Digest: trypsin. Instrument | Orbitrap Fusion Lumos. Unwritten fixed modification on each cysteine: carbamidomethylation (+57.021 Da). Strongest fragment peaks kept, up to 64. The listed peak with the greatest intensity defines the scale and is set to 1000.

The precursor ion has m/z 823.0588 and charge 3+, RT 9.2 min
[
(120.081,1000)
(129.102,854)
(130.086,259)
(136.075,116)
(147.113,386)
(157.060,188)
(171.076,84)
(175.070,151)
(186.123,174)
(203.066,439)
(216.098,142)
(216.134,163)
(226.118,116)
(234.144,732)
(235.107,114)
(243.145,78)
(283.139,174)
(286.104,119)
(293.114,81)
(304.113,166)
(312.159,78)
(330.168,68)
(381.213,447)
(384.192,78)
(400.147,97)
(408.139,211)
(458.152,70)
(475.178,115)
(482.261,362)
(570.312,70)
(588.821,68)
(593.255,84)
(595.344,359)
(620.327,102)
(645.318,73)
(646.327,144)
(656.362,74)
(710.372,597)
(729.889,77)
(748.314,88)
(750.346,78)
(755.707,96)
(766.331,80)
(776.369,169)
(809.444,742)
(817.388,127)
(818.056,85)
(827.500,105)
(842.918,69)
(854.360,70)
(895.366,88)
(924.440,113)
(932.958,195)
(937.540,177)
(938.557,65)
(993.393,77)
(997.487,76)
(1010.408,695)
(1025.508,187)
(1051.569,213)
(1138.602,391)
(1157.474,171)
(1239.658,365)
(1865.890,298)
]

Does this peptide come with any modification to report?
None.

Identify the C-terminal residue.
The residue is lysine (K).

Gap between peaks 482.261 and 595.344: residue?
Spacing 113.083 -> leucine or isoleucine (L/I), residue mass 113.084.

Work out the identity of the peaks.
imm. F 120.081, y1-H2O 129.102, y1-NH3 130.086, imm. Y 136.075, y1 147.113, a2 175.070, internal-GK 186.123, b2 203.066, internal-TN 216.098, y2-H2O 216.134, y2 234.144, internal-FS 235.107, internal-NK 243.145, b3-H2O 286.104, internal-YE 293.114, b3 304.113, internal-DLT 330.168, y3 381.213, b4-H2O 400.147, internal-YED 408.139, b5-NH3 458.152, b5 475.178, y4 482.261, y5 595.344, y11^2+ 620.327, y6 710.372, y20^3+ 755.707, b7 766.331, y7 809.444, precursor-NH3^3+ 817.388, y16-NH3^2+ 924.440, y16^2+ 932.958, y8 937.540, b9 1010.408, y18^2+ 1025.508, y9 1051.569, y10 1138.602, b10 1157.474, y11 1239.658

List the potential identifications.
SDTNGKYEDFATSNKVDLTFSK
Posterior probability: 0.99